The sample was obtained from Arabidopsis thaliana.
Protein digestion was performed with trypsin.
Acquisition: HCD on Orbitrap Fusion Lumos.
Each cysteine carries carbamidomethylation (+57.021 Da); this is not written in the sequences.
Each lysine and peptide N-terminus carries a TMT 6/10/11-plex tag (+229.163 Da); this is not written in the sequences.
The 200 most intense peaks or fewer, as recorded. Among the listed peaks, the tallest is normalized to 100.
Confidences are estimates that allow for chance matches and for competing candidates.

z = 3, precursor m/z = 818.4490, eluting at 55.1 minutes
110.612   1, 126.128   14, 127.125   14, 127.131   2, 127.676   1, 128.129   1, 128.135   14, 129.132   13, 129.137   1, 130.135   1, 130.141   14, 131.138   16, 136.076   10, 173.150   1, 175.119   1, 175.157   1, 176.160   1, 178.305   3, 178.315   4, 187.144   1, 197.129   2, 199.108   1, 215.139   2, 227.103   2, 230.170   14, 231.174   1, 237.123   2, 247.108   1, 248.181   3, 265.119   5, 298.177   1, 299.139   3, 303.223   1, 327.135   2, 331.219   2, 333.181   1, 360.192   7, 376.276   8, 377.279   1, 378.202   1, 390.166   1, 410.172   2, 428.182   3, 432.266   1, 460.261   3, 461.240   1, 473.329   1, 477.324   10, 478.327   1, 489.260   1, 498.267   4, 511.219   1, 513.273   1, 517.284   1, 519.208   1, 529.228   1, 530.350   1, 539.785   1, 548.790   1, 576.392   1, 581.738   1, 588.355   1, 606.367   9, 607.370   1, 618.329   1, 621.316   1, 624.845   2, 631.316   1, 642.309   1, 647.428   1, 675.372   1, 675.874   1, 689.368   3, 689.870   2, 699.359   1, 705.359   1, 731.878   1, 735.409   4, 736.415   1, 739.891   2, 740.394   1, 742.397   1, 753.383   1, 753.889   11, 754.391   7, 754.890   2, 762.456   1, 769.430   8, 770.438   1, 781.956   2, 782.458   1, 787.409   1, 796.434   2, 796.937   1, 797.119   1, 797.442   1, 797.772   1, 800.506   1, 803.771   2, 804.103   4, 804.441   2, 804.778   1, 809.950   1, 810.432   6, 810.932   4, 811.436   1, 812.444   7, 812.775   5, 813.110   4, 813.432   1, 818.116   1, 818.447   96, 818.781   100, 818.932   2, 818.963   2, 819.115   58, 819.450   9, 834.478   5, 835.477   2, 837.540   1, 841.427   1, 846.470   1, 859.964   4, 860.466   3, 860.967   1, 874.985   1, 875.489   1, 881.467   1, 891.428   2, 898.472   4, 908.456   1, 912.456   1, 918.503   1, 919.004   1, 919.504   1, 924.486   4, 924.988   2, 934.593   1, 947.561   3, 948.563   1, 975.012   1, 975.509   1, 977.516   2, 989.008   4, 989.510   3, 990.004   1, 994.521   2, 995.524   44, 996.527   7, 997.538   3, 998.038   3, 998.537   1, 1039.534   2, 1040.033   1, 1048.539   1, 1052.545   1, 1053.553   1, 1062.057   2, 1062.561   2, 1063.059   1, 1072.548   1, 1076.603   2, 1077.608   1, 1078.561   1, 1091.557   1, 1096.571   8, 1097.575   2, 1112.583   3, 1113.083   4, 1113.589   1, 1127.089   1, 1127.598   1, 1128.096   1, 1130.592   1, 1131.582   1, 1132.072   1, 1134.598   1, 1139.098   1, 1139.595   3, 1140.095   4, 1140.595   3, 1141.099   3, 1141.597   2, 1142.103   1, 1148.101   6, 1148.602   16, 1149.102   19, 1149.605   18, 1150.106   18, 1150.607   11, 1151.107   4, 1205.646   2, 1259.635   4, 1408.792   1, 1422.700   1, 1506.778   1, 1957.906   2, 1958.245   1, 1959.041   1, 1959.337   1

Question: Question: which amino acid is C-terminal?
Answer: Lysine (K)

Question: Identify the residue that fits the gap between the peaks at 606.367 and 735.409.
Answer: Between the peaks lies a gap of 129.042, matching glutamate (E), for which the residue mass is 129.043.

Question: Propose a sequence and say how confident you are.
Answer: TEGTSGEKEEIVEETK (very strong)

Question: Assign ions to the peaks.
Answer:
126.128 → reporter
127.125 → reporter
127.131 → reporter
128.129 → reporter
128.135 → reporter
129.132 → reporter
129.137 → reporter
130.135 → reporter
130.141 → reporter
131.138 → reporter
230.170 → tag ion
231.174 → tag ion M+1
303.223 → a1
331.219 → b1
376.276 → y1
377.279 → y1 M+1
432.266 → a2
460.261 → b2
477.324 → y2
478.327 → y2 M+1
517.284 → b3
588.355 → y3-H2O
606.367 → y3
607.370 → y3 M+1
618.329 → b4
624.845 → b8^2+
689.368 → b9^2+
689.870 → b9^2+ M+1
705.359 → b5
735.409 → y4
736.415 → y4 M+1
753.889 → b10^2+
754.391 → b10^2+ M+1
754.890 → b10^2+ M+2
781.956 → y9^2+
782.458 → y9^2+ M+1
810.432 → b11^2+
810.932 → b11^2+ M+1
811.436 → b11^2+ M+2
812.444 → precursor-H2O^3+
812.775 → precursor-H2O^3+ M+1
813.110 → precursor-H2O^3+ M+2
818.447 → precursor^3+
818.781 → precursor^3+ M+1
819.115 → precursor^3+ M+2
819.450 → precursor^3+ M+3
834.478 → y5
835.477 → y5 M+1
846.470 → y10^2+
859.964 → b12^2+
860.466 → b12^2+ M+1
860.967 → b12^2+ M+2
874.985 → y11^2+
875.489 → y11^2+ M+1
891.428 → b7
918.503 → y12^2+
919.004 → y12^2+ M+1
919.504 → y12^2+ M+2
924.486 → b13^2+
924.988 → b13^2+ M+1
947.561 → y6
948.563 → y6 M+1
989.008 → b14^2+
989.510 → b14^2+ M+1
990.004 → b14^2+ M+2
1039.534 → b15^2+
1040.033 → b15^2+ M+1
1062.057 → y15^2+
1062.561 → y15^2+ M+1
1063.059 → y15^2+ M+2
1076.603 → y7
1077.608 → y7 M+1
1205.646 → y8
1506.778 → b10

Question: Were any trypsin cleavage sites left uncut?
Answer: Cleavage was missed after K8, for a total of 1.

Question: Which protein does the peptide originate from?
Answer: Plasma membrane-associated cation-binding protein 1 (PCAP1, Q96262), residues 158 to 173 (not unique: other genes encoding it, 3).